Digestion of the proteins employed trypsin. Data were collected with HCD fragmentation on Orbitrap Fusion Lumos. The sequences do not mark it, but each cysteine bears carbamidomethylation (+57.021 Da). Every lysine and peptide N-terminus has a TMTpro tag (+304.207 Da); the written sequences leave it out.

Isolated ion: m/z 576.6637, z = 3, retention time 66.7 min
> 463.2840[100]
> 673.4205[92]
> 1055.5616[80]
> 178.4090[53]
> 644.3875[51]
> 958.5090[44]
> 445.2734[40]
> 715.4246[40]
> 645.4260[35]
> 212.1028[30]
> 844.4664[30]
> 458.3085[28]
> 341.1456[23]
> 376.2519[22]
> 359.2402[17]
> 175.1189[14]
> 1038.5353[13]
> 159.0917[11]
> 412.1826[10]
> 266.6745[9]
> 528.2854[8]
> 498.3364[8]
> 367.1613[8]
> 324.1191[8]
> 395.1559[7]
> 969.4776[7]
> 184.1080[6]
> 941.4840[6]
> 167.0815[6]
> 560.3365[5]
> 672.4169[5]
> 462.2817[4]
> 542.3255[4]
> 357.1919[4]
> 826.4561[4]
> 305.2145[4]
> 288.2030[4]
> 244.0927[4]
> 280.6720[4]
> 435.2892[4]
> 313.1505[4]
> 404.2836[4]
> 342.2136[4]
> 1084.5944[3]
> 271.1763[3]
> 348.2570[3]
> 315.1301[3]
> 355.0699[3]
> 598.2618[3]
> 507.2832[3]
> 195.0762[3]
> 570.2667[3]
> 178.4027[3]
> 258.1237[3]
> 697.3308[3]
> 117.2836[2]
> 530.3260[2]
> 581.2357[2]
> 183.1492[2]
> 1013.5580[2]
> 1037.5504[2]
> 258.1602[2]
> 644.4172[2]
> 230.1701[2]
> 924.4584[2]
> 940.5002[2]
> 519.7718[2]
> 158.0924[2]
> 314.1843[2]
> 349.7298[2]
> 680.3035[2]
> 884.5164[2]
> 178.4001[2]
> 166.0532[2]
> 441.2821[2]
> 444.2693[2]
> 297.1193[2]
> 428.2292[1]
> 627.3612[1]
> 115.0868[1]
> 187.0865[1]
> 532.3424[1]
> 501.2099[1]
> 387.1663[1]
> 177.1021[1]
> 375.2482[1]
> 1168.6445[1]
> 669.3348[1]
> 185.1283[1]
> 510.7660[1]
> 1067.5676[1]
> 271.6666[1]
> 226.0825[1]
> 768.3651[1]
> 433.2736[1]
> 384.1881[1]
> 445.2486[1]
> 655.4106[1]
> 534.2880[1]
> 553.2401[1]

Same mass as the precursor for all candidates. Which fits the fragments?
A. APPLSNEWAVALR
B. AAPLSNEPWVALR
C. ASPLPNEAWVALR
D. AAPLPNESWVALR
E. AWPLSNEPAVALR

Candidate C. b and y ions matched in the spectrum: 10 for A, 7 for B, 18 for C, 7 for D and 5 for E.

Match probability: 99%
Labelled peaks: 463.2840 is b2 | 673.4205 is b4 | 1055.5616 is y9 | 644.3875 is y5 | 958.5090 is y8 | 445.2734 is b2-H2O | 715.4246 is y6 | 645.4260 is a4 | 212.1028 is internal PN | 844.4664 is y7 | 458.3085 is y4 | 341.1456 is internal PNE | 376.2519 is b1 | 359.2402 is y3 | 175.1189 is y1 | 1038.5353 is y9-NH3 | 159.0917 is immonium W | 412.1826 is internal PNEA | 528.2854 is y9^2 | 184.1080 is internal PN-CO | 941.4840 is y8-NH3 | 560.3365 is b3 | 542.3255 is b3-H2O | 357.1919 is internal AWV | 826.4561 is y7-H2O | 305.2145 is cleaved tag | 288.2030 is y2 | 244.0927 is internal NE | 435.2892 is a2 | 342.2136 is y3-NH3 | 1084.5944 is b8 | 271.1763 is y2-NH3 | 348.2570 is a1 | 315.1301 is internal NEA | 598.2618 is internal PNEAW | 258.1237 is internal AW | 697.3308 is internal PNEAWV | 1013.5580 is b7 | 1037.5504 is y9-H2O | 940.5002 is y8-H2O | 519.7718 is y9-NH3^2 | 158.0924 is y1-NH3 | 314.1843 is y5-NH3^2 | 884.5164 is b6 | 441.2821 is y4-NH3 | 297.1193 is internal NEA-H2O | 428.2292 is internal AWVA | 627.3612 is y5-NH3 | 532.3424 is a3 | 501.2099 is internal NEAW | 387.1663 is internal EAW | 1168.6445 is y10 | 185.1283 is internal AL | 1067.5676 is b8-NH3 | 226.0825 is internal NE-H2O | 655.4106 is b4-H2O